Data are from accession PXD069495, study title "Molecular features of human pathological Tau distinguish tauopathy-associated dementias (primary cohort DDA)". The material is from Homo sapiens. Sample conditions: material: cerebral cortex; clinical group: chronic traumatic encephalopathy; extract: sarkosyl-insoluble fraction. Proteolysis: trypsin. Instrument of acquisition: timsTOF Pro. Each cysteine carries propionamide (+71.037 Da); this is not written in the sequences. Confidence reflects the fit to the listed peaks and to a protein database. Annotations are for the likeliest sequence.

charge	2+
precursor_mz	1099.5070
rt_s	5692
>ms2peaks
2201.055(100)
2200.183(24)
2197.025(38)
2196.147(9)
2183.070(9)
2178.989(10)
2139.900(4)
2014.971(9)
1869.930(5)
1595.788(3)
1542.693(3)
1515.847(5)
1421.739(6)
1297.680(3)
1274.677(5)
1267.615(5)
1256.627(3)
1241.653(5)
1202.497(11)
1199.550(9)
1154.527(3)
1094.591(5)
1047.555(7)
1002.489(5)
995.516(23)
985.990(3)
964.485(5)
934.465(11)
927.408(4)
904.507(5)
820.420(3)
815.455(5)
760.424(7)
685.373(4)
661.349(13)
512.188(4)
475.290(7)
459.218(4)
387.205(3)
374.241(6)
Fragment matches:
m/z 387.205: y3-17
m/z 927.408: b8-18
First choice: VCDNTLDIIAEYDEEWAK
Chance of being right: 0.60
Next best: M(+15.99)SNYDTDLFVPYFEAIQK via the M+1 peak (confidence 0.15); another sequence or form (confidence 0.25)